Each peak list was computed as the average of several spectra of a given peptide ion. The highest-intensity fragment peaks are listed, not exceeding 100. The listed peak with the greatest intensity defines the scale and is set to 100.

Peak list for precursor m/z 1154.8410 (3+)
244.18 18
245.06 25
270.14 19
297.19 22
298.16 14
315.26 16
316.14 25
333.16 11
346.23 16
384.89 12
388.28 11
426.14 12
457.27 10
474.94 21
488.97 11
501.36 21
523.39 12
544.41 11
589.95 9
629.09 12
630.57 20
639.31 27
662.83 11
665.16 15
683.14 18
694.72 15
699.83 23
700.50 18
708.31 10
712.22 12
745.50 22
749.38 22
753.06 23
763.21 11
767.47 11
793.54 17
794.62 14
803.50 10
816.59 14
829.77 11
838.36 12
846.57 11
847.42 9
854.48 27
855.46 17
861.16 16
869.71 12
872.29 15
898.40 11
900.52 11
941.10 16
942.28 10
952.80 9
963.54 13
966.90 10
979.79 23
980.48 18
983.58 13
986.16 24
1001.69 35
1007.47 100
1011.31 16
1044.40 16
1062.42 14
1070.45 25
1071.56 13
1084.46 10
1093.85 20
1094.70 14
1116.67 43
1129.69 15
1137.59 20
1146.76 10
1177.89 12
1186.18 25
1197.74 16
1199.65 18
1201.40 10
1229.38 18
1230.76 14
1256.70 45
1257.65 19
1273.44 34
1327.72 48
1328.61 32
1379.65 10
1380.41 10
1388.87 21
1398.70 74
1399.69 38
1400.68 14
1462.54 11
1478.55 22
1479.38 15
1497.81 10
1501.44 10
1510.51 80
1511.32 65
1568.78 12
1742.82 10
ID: EDAQPM(ox)TESSNAEVNTSSAVAAGESESHEIGSPK
Confidence: confident
PTMs: oxidation on M6
Formula: C138H220N40O62S
Matched intensity: 44%
Bond coverage: 21 of 33
Identified fragments: 244.18: y2+; 245.06: b2+; 316.14: b3+; 388.28: y4+; 426.14: b4-H2O+; 501.36: y5+; 630.57: y6+; 749.38: y7-H2O+ or y15++; 767.47: y7+; 854.48: y8+; 855.46: y8+ M+1; 872.29: y18++; 979.79: y20++; 983.58: y9+ or b19++; 1007.47: y30+++; 1070.45: y10+; 1071.56: y10+ M+1; 1093.85: y22++; 1186.18: y24++; 1199.65: y11+; 1256.70: y12+; 1257.65: y12+ M+1; 1273.44: y26++; 1327.72: y13+; 1328.61: y13+ M+1; 1398.70: y14+; 1399.69: y14+ M+1; 1497.81: y15+; 1510.51: y30++; 1568.78: y16+; 1742.82: y18+

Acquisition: Sample species: Zea mays. These are HCD spectra. Fragment m/z values are accurate only to about 0.5.